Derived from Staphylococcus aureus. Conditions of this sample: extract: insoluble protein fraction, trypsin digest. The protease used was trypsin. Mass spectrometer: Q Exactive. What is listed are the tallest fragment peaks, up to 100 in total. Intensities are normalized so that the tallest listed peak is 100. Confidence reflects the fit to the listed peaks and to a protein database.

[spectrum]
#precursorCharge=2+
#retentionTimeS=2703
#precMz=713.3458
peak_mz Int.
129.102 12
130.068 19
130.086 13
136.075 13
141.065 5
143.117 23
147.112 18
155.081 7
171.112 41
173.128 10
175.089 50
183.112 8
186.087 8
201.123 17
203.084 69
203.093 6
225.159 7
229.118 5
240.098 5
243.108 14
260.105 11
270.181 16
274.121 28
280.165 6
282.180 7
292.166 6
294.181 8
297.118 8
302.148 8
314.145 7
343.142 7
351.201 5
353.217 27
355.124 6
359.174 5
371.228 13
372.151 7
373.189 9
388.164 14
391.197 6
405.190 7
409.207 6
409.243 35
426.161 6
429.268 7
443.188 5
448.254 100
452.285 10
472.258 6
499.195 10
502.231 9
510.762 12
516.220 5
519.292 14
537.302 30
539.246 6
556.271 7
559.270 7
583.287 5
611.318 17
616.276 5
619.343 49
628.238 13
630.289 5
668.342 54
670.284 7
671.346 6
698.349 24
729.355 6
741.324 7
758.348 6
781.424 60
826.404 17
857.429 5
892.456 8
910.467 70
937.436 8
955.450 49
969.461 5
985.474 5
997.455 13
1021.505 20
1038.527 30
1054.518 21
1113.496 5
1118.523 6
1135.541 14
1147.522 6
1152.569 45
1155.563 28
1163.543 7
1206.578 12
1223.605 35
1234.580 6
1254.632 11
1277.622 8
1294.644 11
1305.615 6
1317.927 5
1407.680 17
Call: MAANQELMQVYK
Reliability: very strong, 99%
Close rivals: none
Molecular formula: C61H100N16O19S2 | Theoretical neutral mass: 1424.6792 Da | Intensity explained: 51% | Source protein: Membrane protein insertase YidC (yidC, P65628) | Taxon: Staphylococcus aureus | Observed mass: 1424.677 Da | Residues the ladder does not order: V10-Y11
Marked peaks: 129.10 y_1-H2O; 130.09 y_1-NH3; 136.08 imm(Y); 147.11 y_1; 175.09 a_2; 186.09 internal AN; 203.08 b_2; 243.11 internal NQ; 260.11 internal MQ; 274.12 b_3; 292.17 y_2-H2O; 314.15 internal ANQ; 359.17 internal MQV; 372.15 internal NQE; 373.19 internal LMQ; 388.16 b_4; 391.20 internal QVY; 409.24 y_3; 443.19 internal ANQE; 472.26 internal LMQV; 499.20 b_5-NH3; 502.23 internal QELM; 510.76 y_8-H2O²⁺; 516.22 b_5; 519.29 y_4-H2O; 537.30 y_4; 628.24 b_6-NH3; 668.34 y_5; 741.32 b_7-NH3; 758.35 b_7; 781.42 y_6; 892.46 y_7-H2O; 910.47 y_7; 1021.51 y_8-NH3; 1038.53 y_8; 1135.54 y_9-NH3; 1152.57 y_9; 1206.58 y_10-NH3; 1223.61 y_10; 1277.62 y_11-NH3; 1294.64 y_11